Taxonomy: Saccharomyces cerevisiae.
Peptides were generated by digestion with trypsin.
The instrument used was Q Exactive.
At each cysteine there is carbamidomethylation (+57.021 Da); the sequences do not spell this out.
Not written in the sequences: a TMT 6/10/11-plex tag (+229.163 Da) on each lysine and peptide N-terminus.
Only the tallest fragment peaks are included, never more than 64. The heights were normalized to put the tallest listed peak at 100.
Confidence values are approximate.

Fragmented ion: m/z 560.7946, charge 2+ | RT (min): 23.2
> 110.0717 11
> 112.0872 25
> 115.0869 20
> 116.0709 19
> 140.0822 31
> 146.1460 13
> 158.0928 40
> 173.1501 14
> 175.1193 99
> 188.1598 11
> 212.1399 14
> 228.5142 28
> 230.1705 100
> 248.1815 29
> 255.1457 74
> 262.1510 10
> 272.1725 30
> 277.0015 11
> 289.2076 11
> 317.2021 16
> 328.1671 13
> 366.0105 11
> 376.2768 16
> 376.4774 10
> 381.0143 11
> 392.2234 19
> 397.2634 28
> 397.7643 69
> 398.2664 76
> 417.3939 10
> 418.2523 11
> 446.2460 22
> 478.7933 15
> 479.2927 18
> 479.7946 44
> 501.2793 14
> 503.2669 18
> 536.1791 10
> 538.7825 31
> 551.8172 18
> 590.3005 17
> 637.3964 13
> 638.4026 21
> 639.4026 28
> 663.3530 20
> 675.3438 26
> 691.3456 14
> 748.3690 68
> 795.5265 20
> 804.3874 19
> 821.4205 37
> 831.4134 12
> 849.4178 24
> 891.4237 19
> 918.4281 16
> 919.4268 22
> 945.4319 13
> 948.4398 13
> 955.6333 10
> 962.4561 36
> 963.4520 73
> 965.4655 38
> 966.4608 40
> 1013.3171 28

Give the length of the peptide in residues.
Residue count: 9.

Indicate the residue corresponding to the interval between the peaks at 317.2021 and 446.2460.
The gap comes to 129.0439. The residue that fits is glutamate (E), residue mass 129.0426.

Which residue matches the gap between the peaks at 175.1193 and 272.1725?
The residue matching the gap of 97.0532 is proline (P), residue mass 97.0528.

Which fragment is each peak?
230.1705: cleaved tag, 175.1193: y1, 255.1457: y2-NH3, 748.3690: b6, 158.0928: y1-NH3, 821.4205: a7, 272.1725: y2, 675.3438: y7, 112.0872: imm. R-NH3, 849.4178: b7, 446.2460: b2, 663.3530: a5, 804.3874: y8, 503.2669: b3, 590.3005: b4, 317.2021: b1, 691.3456: b5, 831.4134: b7-H2O, 289.2076: a1, 418.2523: a2

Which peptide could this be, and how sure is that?
SEGSTGTPR (99%)